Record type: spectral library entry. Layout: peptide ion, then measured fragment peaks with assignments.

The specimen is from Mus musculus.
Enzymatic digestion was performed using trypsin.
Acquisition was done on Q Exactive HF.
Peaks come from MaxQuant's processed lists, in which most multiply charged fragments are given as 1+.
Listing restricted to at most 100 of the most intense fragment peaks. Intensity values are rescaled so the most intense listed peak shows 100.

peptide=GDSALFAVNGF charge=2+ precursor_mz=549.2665
143.118 = 45
144.077 = 6
145.060 = 6 = a2
147.113 = 3
159.076 = 6
161.335 = 3
166.086 = 68 = y1
171.113 = 50
172.071 = 50
173.056 = 28 = b2
175.119 = 12
177.102 = 29
185.056 = 6
185.129 = 15
185.165 = 5
191.118 = 11
197.128 = 14
199.071 = 7
199.144 = 6
205.097 = 9 = y2-H2O
213.160 = 7
214.118 = 23
215.139 = 10
216.889 = 3
219.113 = 73
219.174 = 4
223.107 = 55 = y2
224.066 = 6
225.123 = 7
227.139 = 8
233.165 = 20
237.123 = 4
242.077 = 73 = b3-H2O
245.164 = 4
260.087 = 49 = b3
261.160 = 49
272.160 = 36 = int(SAL)
274.118 = 45
285.119 = 60
285.156 = 34 = int(AVN)
302.113 = 42
313.114 = 100 = b4-H2O
319.140 = 73 = y3-H2O
320.124 = 97 = y3-NH3
331.125 = 38 = b4
332.196 = 22 = int(ALF)
337.150 = 87 = y3
342.176 = 13 = int(AVNG)
373.187 = 22
381.178 = 5
398.204 = 6
415.161 = 10
416.214 = 25 = a5
418.207 = 29 = y4-H2O
419.192 = 23 = y4-NH3
426.198 = 18 = b5-H2O
432.224 = 9 = int(FAVN)
433.172 = 13
433.207 = 7
444.210 = 30 = b5
446.245 = 7
478.194 = 8
489.245 = 33
490.229 = 31 = y5-NH3
504.243 = 5
504.276 = 5
507.257 = 18 = y5
528.243 = 6
534.266 = 6
540.289 = 6
546.258 = 5
563.282 = 5
572.224 = 5
604.323 = 5
611.324 = 30
636.313 = 10
637.301 = 7 = y6-NH3
642.828 = 8
644.306 = 9 = b7-H2O
646.203 = 4
647.348 = 6
654.322 = 10 = y6
685.828 = 4
727.304 = 6
730.373 = 16
742.367 = 37
756.075 = 5
870.427 = 5
884.435 = 6
898.335 = 5
Chance of being right: 0.99